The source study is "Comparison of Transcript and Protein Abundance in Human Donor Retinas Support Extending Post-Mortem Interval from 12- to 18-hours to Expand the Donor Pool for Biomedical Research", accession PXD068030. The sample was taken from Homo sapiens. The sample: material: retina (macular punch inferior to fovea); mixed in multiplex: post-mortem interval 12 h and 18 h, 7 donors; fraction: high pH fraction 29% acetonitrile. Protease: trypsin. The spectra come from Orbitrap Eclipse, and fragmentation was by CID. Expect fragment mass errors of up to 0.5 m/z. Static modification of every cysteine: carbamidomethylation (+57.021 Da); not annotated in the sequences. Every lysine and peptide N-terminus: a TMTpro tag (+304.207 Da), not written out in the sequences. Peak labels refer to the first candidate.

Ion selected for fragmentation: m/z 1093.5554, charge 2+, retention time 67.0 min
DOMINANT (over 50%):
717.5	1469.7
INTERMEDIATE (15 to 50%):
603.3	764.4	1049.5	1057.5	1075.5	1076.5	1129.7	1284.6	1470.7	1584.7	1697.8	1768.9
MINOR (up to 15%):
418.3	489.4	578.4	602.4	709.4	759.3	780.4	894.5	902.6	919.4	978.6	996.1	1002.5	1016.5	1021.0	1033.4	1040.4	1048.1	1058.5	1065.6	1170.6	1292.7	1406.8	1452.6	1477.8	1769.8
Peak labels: 418.3 is b1+, 489.4 is b2+, 602.4 is b3+, 709.4 is y5+, 717.5 is b4+, 780.4 is y6+, 894.5 is y7+, 902.6 is b6+, 1016.5 is b7+, 1040.4 is y8-NH3+, 1057.5 is y8+, 1058.5 is y8+ 13C, 1129.7 is b8+, 1170.6 is y9+, 1284.6 is y10+, 1292.7 is b9+, 1406.8 is b10+, 1452.6 is y12-NH3+, 1469.7 is y12+, 1470.7 is y12+ 13C, 1477.8 is b11+, 1584.7 is y13+, 1697.8 is y14+, 1768.9 is y15+, 1769.8 is y15+ 13C
Best hit: LALDGQNIYNACCTLR
Assignment confidence: near certain
Elemental formula: C86[13C]7H153N25[15N]2O29S2; Mass error: +0.8 ppm; Bond coverage: 10 of 15; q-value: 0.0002; Source protein: Polypyrimidine tract-binding protein 2 (PTBP2, Q9UKA9); Residues: 236-251